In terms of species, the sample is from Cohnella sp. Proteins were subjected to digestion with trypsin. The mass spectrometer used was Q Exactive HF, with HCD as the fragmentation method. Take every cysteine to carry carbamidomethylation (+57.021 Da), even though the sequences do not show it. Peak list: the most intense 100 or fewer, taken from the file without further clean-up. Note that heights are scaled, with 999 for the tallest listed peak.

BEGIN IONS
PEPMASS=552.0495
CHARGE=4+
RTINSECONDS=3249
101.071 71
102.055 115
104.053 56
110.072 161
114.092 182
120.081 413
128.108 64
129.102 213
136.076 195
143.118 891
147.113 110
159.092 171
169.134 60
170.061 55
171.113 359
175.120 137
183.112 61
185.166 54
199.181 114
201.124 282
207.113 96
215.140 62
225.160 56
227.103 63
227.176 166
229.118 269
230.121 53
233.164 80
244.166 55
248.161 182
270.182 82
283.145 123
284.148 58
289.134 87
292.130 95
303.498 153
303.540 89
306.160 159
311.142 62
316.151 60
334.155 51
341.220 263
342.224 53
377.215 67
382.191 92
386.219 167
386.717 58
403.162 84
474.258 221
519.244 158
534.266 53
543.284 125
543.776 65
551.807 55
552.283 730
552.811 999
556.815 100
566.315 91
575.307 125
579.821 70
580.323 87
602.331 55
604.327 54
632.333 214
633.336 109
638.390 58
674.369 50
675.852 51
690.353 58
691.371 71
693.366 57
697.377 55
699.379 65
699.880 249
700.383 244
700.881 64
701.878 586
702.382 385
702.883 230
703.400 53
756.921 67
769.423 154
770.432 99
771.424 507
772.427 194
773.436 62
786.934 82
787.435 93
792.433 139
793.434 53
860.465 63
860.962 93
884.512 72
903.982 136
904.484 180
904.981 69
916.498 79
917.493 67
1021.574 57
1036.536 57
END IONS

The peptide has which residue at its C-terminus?
K, lysine.

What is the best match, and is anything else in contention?
GLVESFGIPFHHIPVTPETK
Certainty: very high, 99%
Lower-ranked matches: nothing close

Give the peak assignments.
imm(E) = 102.06, imm(H) = 110.07, imm(F) = 120.08, y1-H2O = 129.10, a2 = 143.12, y1 = 147.11, b2 = 171.11, internal VT-H2O = 183.11, internal VT = 201.12, internal PE = 227.10, y4-NH3^2 = 229.12, y2 = 248.16, b3 = 270.18, internal SFG = 292.13, internal VES = 316.15, y7-H2O^2 = 377.22, internal PFH = 382.19, y7^2 = 386.22, y7^2 isotope = 386.72, y4 = 474.26, y5 = 575.31, y10^2 = 579.82, y10^2 isotope = 580.32, internal PFHHI = 632.33, internal PFHHI isotope = 633.34, y6 = 674.37, b7 = 690.35, y12-NH3^2 = 693.37, y12^2 = 701.88, y12^2 isotope = 702.38, y12^2 2nd isotope = 702.88, y7 = 771.42, y7 isotope = 772.43, y7 2nd isotope = 773.44, y14^2 = 786.93, y14^2 isotope = 787.44, y15^2 = 860.47, y15^2 isotope = 860.96, y8 = 884.51, y16^2 = 903.98, y16^2 isotope = 904.48, y16^2 2nd isotope = 904.98, y9 = 1021.57

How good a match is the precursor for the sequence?
+2.7 ppm, based on a calculated m/z of 552.0480.

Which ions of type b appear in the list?
b2, b3 and b7.